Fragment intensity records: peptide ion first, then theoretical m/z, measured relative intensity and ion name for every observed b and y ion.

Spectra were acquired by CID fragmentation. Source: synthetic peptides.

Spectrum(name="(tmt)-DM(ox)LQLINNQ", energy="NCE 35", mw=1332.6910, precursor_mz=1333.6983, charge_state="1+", masses=[959.543,846.459,1187.629,733.375,1073.586,605.317,492.233,729.389,989.508], heights=[100.0,77.6,56.5,47.1,40.0,11.8,5.9,2.4,2.4], ion=["b6","b5","b8","b4","b7","b3","b2","y6","y8"])

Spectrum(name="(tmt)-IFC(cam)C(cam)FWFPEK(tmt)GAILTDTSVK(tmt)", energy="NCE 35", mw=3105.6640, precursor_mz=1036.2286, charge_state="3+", masses=[1222.631,982.577,1382.716,909.043,663.424,1058.052,1001.510,1290.600,992.583,1114.594,1143.532,795.995,879.498,957.452,937.480,1233.725,1105.667,376.276,1075.617,965.991,1165.118,1316.671,1516.695,778.451,1309.182,1817.078,1149.151,1229.166,1273.155,1366.205,343.254,810.384,475.344,490.323,562.376,650.353,1176.704,860.516,1590.983,1387.653,1720.026,1964.147], heights=[100.0,67.3,62.3,61.2,56.1,52.1,50.0,50.0,44.9,39.8,34.7,33.7,29.6,28.6,27.5,24.5,21.4,19.4,19.4,18.4,16.3,14.3,14.3,12.2,12.2,12.2,11.2,11.2,11.2,11.2,9.2,9.2,8.2,8.2,8.2,7.1,5.1,4.1,4.1,3.1,2.0,2.0], ion=["b16 2+","y14 2+","y19 2+","y13 2+","y4","b13 2+","b12 2+","b7","y7","b14 2+","b6","y11 2+","y6","b5","b10 2+","y10","y8","y1","y15 2+","b11 2+","b15 2+","b18 2+","b9","y5","y18 2+","y13","y16 2+","y17 2+","b17 2+","b19 2+","b1","b4","y2","b2","y3","b3","y9","y12 2+","y11","b8","y12","y14"])

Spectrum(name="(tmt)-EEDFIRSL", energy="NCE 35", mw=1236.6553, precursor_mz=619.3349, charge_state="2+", masses=[603.282,635.388,510.272,750.414,553.788,863.435,488.319,359.213,879.457,375.235,219.134,318.197,375.711], heights=[100.0,81.0,56.0,34.0,33.0,20.0,19.0,9.0,9.0,3.0,2.0,1.0,1.0], ion=["b3","y5","b6 2+","y6","b7 2+","b5","y4","b1","y7","y3","y2","y5 2+","y6 2+"])

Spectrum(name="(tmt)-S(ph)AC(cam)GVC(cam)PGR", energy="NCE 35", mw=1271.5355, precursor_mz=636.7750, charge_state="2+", masses=[588.292,628.236,489.224,876.381,329.193,784.326,944.357], heights=[100.0,3.0,2.0,2.0,1.0,1.0,1.0], ion=["y5","b3","y4","y8","y3","b5","b6"])

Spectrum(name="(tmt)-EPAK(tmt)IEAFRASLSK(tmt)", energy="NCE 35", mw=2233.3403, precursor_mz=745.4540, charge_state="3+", masses=[938.575,554.837,734.461,359.213,376.276,930.043,663.424,1126.687,599.366,576.392,672.900,463.308,563.847,675.901,854.530,890.562,1037.630,456.266,750.951,884.561,886.527,499.326,786.469,829.985,997.645,1108.668,442.784,445.785,519.319,527.303,619.359,1237.710], heights=[100.0,35.0,13.0,12.0,12.0,11.0,10.0,10.0,6.0,5.0,5.0,4.0,4.0,4.0,4.0,4.0,4.0,3.0,3.0,3.0,3.0,2.0,2.0,2.0,2.0,2.0,1.0,1.0,1.0,1.0,1.0,1.0], ion=["y13 2+","y8 2+","y5","b1","y1","b13 2+","y4","b6","b7 2+","y3","b8 2+","y2","b6 2+","y10 2+","y11 2+","y6","y7","b2","b9 2+","b4","b12 2+","b5 2+","b10 2+","b11 2+","b5","y8","b4 2+","y6 2+","y7 2+","b3","y9 2+","y9"])

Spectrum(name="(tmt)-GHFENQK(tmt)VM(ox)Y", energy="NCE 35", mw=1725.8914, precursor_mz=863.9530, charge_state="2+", masses=[700.362,773.416,650.364,785.443,571.319,720.861,814.405,1027.544,1303.655], heights=[100.0,50.0,41.7,16.7,8.3,8.3,8.3,8.3,8.3], ion=["b4","b9 2+","b7 2+","y4","b3","y9 2+","b5","y6","y8"])

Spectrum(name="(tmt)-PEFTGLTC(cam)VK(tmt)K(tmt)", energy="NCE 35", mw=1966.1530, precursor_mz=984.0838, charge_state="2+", masses=[1263.786,456.266,1511.902,1364.834,1093.680,733.534,796.450,874.487,603.334,704.382,992.633,1591.892,756.455,761.403,1234.634,832.602,376.276,1206.764,1135.566,632.397,682.920,547.344,603.886,1640.945,820.976,327.223], heights=[100.0,92.0,92.0,82.0,75.0,73.0,69.0,65.0,48.0,45.0,42.0,42.0,41.0,40.0,30.0,29.0,27.0,25.0,19.0,12.0,12.0,9.0,9.0,9.0,2.0,1.0], ion=["y7","b2","y9","y8","y5","y2","b10 2+","b6","b3","b4","y4","b10","y9 2+","b5","b9","y3","y1","y6","b8","y7 2+","y8 2+","y5 2+","y6 2+","y10","y10 2+","b1"])

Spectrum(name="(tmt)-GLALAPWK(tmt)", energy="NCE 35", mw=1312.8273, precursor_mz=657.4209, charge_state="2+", masses=[584.397,471.313,730.445,376.276,400.276,843.529,562.355,914.566,287.192,938.566,514.329,1027.650,659.408,752.487,457.787], heights=[100.0,40.0,39.0,35.0,19.0,17.0,13.0,13.0,7.0,6.0,4.0,3.0,2.0,2.0,1.0], ion=["b4","b3","y4","y1","b2","y5","y2","y6","b1","b7","y7 2+","y7","y3","b6","y6 2+"])

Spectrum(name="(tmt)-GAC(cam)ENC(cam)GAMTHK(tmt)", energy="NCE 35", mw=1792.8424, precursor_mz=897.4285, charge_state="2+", masses=[376.276,1049.434,1147.555,513.335,1180.475,1281.522,614.382,647.302,1418.581,873.481,745.423,1436.628,761.345,978.397,358.229,518.259,816.460,921.376,1033.512,718.818,754.336,1276.598,287.192,1507.665,517.260,709.794,574.281], heights=[100.0,69.0,69.0,60.0,59.0,46.0,44.0,42.0,42.0,41.0,40.0,38.0,36.0,26.0,25.0,22.0,22.0,22.0,21.0,12.0,12.0,10.0,9.0,8.0,4.0,3.0,2.0], ion=["y1","b8","y8","y2","b9","b10","y3","b4","b11","y6","y4","y10","b5","b7","b2","b3","y5","b6","y7","y10 2+","y11 2+","y9","b1","y11","y7 2+","b11 2+","y8 2+"])